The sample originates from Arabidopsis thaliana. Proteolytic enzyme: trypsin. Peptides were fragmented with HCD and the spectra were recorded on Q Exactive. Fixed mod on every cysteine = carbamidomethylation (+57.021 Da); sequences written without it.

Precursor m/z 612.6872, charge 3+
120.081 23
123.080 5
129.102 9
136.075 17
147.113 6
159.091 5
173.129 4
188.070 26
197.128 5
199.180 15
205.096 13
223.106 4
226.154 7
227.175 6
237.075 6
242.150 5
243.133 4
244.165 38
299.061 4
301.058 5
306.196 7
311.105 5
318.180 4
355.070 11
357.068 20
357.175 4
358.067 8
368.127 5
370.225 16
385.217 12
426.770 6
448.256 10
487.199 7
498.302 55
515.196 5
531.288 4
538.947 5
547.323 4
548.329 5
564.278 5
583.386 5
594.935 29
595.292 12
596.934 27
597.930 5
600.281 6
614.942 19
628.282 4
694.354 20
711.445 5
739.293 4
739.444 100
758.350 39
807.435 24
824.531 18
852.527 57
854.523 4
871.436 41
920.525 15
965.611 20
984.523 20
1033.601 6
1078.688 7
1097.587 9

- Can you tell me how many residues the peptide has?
  Residue count: 15.

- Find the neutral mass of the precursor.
  1835.040 Da, calculated as (m/z − 1.00728) × 3.

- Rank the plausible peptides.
    RIDLIQIIIYM[Oxidation]GFPK: 99%

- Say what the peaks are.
  120.081: imm(F); 129.102: y1-H2O; 136.075: imm(Y); 147.113: y1; 199.180: int(LI-CO); 205.096: int(GF); 226.154: y2-H2O; 227.175: int(LI); 242.150: int(IQ); 244.165: y2; 306.196: b5 2+; 311.105: int(YM[Oxidation]); 368.127: int(YM[Oxidation]G); 370.225: b6 2+; 385.217: b3; 426.770: b7 2+; 448.256: y4; 498.302: b4; 515.196: int(YM[Oxidation]GF); 531.288: y5-CH4SO; 595.292: y5; 694.354: y6-CH4SO; 711.445: a6; 739.444: b6; 758.350: y6; 807.435: y7-CH4SO; 824.531: a7; 852.527: b7; 871.436: y7; 920.525: y8-CH4SO; 965.611: b8; 984.523: y8; 1033.601: y9-CH4SO; 1078.688: b9; 1097.587: y9

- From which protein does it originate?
  Small ribosomal subunit protein uS3c (rps3, P56798), residues 68 to 82.